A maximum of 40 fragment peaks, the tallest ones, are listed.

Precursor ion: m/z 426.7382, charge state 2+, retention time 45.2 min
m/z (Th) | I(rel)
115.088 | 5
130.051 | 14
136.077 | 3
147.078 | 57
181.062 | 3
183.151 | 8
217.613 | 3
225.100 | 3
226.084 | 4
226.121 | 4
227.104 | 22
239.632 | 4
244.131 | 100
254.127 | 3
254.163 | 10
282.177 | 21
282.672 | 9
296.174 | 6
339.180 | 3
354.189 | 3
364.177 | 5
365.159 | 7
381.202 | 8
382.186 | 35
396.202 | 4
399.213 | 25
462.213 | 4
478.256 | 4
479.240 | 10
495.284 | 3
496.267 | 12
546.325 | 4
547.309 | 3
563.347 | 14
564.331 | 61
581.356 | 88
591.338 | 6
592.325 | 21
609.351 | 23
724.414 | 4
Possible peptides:
1. QNRPIPQ | near certain
Modifications: none | Molecular formula: C36H61N13O11 | Theoretical neutral mass: 851.4613 Da | Precursor error: +0.6 ppm | Share of listed intensity explained: 73% | Observed mass: 851.462 Da | Peptide ends: one end was not made by the enzyme | Residues whose order the peaks leave open: N2-R3
Matched peaks: y1-NH3 at 130.051 | y1 at 147.078 | b2-H2O at 225.100 | b2-NH3 at 226.084 | y2-H2O at 226.121 | y2-NH3 at 227.104 | b4-H2O 2+ at 239.632 | y2 at 244.131 | int RP at 254.163 | b5-H2O 2+ at 296.174 | b3-H2O at 381.202 | b3-NH3 at 382.186 | b3 at 399.213 | b4-H2O at 478.256 | b4-NH3 at 479.240 | b4 at 496.267 | a5 at 581.356 | b5-H2O at 591.338 | b5-NH3 at 592.325 | b5 at 609.351 | y6 at 724.414

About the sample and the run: The origin of the sample is Homo sapiens. The sample: material: immortalized podocytes, streptavidin pulldown; treatment: BioID bait Cdc42; genotype: nucleotide-free mutant. Protease for the digest: trypsin. Instrument = Orbitrap Fusion.